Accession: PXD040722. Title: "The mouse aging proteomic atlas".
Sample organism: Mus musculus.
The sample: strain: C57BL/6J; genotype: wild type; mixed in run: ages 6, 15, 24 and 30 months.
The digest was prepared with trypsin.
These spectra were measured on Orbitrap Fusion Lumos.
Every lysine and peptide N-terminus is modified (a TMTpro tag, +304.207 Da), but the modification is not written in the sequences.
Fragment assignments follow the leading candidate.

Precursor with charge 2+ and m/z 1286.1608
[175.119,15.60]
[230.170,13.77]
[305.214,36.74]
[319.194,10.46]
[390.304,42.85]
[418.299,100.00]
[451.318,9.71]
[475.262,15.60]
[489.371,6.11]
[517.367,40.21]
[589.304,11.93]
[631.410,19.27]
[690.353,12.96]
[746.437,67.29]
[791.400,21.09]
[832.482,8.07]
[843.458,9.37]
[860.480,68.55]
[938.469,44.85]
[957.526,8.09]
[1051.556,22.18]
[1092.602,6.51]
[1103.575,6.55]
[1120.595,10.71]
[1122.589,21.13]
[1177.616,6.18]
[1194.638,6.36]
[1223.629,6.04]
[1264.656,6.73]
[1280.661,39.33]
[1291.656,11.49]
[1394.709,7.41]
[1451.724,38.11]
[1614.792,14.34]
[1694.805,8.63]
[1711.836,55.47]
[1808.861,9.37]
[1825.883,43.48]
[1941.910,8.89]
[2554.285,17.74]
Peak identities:
y1 +R: 175.119
y5: 475.262
y6 +N: 589.304
y7 +T: 690.353
y8 +T: 791.400
y9 +F: 938.469
y10 +I: 1051.556
y11 +A: 1122.589
y12 +T: 1223.629
y13 +G: 1280.661
y14 +N: 1394.709
y15 +G: 1451.724
y16 +Y: 1614.792
y17 +P: 1711.836
y18 +N: 1825.883
b1 +I: 418.299
b2 +V: 517.367
b3 +N: 631.410
b4 +D: 746.437
b5 +N: 860.480
b6 +P: 957.526
b7 +Y: 1120.595
b8 +G: 1177.616
b9 +N: 1291.656
y17-NH3: 1694.805
y18-NH3: 1808.861
b5-NH3: 843.458
b7-NH3: 1103.575
a1: 390.304
a2: 489.371
a5: 832.482
a7: 1092.602
tag ion: 305.214
Proposed peptide: IVNDNPYGNGTAIFTTNGATAR
ID confidence: 0.99
PTMs: only the fixed ones
Formula: C105[13C]7H176N30[15N]2O37
Theoretical neutral mass: 2570.3050 Da
Precursor error: +0.8 ppm
Intensity explained: 92%
From protein: Methylmalonate-semialdehyde/malonate-semialdehyde dehydrogenase [acylating], mitochondrial (Aldh6a1, Q9EQ20)
Position in protein: 437-458
Neutral mass: 2570.307 Da